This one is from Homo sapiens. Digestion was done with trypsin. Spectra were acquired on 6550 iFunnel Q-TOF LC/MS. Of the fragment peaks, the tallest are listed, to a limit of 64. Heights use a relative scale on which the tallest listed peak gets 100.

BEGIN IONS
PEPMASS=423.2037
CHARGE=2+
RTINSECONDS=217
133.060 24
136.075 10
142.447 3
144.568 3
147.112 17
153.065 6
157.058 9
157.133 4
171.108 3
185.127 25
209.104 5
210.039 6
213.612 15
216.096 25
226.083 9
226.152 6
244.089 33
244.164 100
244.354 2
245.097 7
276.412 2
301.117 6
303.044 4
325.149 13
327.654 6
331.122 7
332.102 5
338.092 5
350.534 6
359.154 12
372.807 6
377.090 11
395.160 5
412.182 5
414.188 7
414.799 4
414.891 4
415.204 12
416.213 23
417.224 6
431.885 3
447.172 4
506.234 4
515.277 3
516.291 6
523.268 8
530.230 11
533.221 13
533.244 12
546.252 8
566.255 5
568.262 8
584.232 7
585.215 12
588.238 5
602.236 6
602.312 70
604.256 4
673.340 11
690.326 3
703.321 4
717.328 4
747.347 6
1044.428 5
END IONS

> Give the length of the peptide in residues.
A total of 8 residues.

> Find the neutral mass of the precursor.
Take the m/z, subtract 1.00728, multiply what remains by 2, and you get 844.393 Da.

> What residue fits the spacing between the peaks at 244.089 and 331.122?
The residue mass of serine (S) is 87.032, which matches the gap of 87.033.

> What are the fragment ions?
y1 147.112, a2 216.096, b2-H2O 226.083, y2-H2O 226.152, b2 244.089, y2 244.164, b3 331.122, int(SVGD) 359.154, b4-H2O 412.182, precursor-H2O^2+ 414.188, y4 416.213, y5 515.277, b6-H2O 584.232, b6-NH3 585.215, b6 602.236, y6 602.312

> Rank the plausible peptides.
DQSVGDPK
Estimated confidence: 99%
Alternative assignments: none in contention